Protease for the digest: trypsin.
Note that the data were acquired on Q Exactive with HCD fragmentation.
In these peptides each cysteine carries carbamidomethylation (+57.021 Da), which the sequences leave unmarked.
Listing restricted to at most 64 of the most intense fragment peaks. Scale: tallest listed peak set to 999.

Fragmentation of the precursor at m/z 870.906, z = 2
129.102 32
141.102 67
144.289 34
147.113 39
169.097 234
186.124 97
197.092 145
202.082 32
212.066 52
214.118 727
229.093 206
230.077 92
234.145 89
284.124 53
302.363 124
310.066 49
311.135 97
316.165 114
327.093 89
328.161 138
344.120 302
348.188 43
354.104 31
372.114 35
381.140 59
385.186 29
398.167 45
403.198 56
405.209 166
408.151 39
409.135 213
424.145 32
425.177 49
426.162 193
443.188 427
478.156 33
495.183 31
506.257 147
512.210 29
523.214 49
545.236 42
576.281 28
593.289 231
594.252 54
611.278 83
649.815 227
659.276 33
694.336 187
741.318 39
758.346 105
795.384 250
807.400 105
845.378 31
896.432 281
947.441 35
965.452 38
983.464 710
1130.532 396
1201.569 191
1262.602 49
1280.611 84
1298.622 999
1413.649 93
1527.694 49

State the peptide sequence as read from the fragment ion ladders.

Precursor m/z = 870.906, charge = 2+, neutral mass = 1739.797 Da.

y series (read from the C-terminus; start 19.018, water plus a proton):
y1 147.113: +128.095 = K
y2 234.145: +87.032 = S
y3 348.188: +114.043 = N
y4 405.209: +57.021 = G
y5 506.257: +101.048 = T
y6 593.289: +87.032 = S
y7 694.336: +101.047 = T
y8 795.384: +101.048 = T
y9 896.432: +101.048 = T
y10 983.464: +87.032 = S
y11 1130.532: +147.068 = F
y12 1201.569: +71.037 = A
y13 1298.622: +97.053 = P
y14 1413.649: +115.027 = D
y15 1527.694: +114.045 = N
From the end of the y ladder to the whole peptide (MH+): 213.11 = maybe G + R, or N + V; order not shown

b ions, from the N-terminus, starting at a proton (1.007):
b2 214.118: +213.111 = maybe G + R, or N + V; order not shown
b3 328.161: +114.043 = N
b4 443.188: +115.027 = D
b6 611.278: +168.090 = maybe A + P; order not shown
b7 758.346: +147.068 = F
b8 845.378: +87.032 = S

Reading, N- to C-terminus: [213.111]NDPAFSTTTSTGNSK (unresolved stretches are given as masses).

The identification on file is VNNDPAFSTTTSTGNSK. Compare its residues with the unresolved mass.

VN accounts for the 213.111 gap (calc. 213.111).
The peptide's calculated mass is 1739.796 Da.

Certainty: near certain, 98%
Interpreted peaks: 129.102 = y1-18; 141.102 = internal PA-28; 147.113 = y1; 169.097 = internal PA; 186.124 = a2; 197.092 = b2-17; 202.082 = internal NS; 214.118 = b2; 229.093 = internal NN; 230.077 = internal ND; 234.145 = y2; 284.124 = internal DPA; 311.135 = b3-17; 316.165 = internal PAF; 328.161 = b3; 344.120 = internal NND; 348.188 = y3; 398.167 = internal NDPA; 403.198 = internal PAFS; 405.209 = y4; 425.177 = b4-18; 426.162 = b4-17; 443.188 = b4; 506.257 = y5; 523.214 = b5-17; 593.289 = y6; 594.252 = b6-17; 611.278 = b6; 649.815 = y13(2+); 694.336 = y7; 741.318 = b7-17; 758.346 = b7; 795.384 = y8; 845.378 = b8; 896.432 = y9; 965.452 = y10-18; 983.464 = y10; 1130.532 = y11; 1201.569 = y12; 1280.611 = y13-18; 1298.622 = y13; 1413.649 = y14; 1527.694 = y15